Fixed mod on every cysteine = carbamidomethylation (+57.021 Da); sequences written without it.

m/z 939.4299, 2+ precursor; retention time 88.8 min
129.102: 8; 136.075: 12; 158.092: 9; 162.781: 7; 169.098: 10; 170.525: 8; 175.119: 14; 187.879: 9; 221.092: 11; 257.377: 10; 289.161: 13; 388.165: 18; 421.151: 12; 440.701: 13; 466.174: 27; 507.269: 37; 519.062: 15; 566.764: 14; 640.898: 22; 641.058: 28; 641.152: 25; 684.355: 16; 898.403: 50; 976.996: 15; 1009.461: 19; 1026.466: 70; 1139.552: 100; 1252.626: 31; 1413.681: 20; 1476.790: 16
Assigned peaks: 175.119 y(1)+ +R, 289.161 y(2)+ +N, 507.269 y(4)+ +FA, 898.403 y(7)+ +FED, 1026.466 y(8)+ +Q, 1139.552 y(9)+ +I, 1252.626 y(10)+ +L, 221.092 b(2)+ +YG, 466.174 b(4)+ +MN, 158.092 y(1)-NH3+, 440.701 y(7)-H2O++, 388.165 internal NCL, 136.075 imm. Y
Putative peptide: YGMNCLIQFEDFANR, secure
PTMs: only the fixed ones | Calculated mass: 1876.8236 Da | Error: +11.5 ppm | Share of listed intensity explained: 61% | Bonds covered: 9 of 14 | Protein match: NADP-dependent malic enzyme (Me1, P06801) | Position in protein: 236-250 | Protein's organism: Mus musculus | Residues whose order the peaks leave open: Y1-G2, M3-N4, F9-D11, F12-A13

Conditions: Organism(s): Mus musculus. Conditions of this sample: material: brain tryptic digest; dose: 100 ng peptide injected. Peptides were generated by digestion with trypsin. The fragmentation method was HCD, and the measurements were made on Q Exactive.